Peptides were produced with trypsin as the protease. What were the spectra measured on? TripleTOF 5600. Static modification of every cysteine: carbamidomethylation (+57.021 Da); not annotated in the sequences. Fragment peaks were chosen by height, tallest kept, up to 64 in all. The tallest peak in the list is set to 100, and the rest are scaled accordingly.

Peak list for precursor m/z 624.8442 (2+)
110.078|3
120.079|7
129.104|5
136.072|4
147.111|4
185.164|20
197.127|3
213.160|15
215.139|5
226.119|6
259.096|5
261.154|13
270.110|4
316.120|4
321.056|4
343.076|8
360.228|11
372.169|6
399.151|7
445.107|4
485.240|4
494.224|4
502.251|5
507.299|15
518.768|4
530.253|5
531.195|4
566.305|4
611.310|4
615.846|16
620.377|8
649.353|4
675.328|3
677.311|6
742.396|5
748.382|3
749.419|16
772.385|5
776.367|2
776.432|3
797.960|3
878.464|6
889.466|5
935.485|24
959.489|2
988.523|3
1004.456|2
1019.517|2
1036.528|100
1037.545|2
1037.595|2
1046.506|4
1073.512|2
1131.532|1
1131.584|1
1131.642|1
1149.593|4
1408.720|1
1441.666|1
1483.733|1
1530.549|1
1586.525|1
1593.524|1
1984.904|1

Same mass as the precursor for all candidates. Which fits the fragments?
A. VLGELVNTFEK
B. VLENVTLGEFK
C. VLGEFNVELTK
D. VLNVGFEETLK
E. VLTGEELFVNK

Option E.

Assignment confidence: 0.99
Identified fragments: [(120.079, "immonium F"), (129.104, "y1-H2O"), (147.111, "y1"), (185.164, "a2"), (197.127, "internal LT-H2O"), (213.160, "b2"), (215.139, "internal LT"), (261.154, "y2"), (360.228, "y3"), (507.299, "y4"), (518.768, "y9(2+)"), (566.305, "y10-H2O(2+)"), (611.310, "b6-H2O"), (615.846, "parent-H2O(2+)"), (620.377, "y5"), (742.396, "b7"), (749.419, "y6"), (878.464, "y7"), (889.466, "b8"), (935.485, "y8"), (988.523, "b9"), (1019.517, "y9-NH3"), (1036.528, "y9"), (1131.584, "y10-H2O"), (1149.593, "y10")]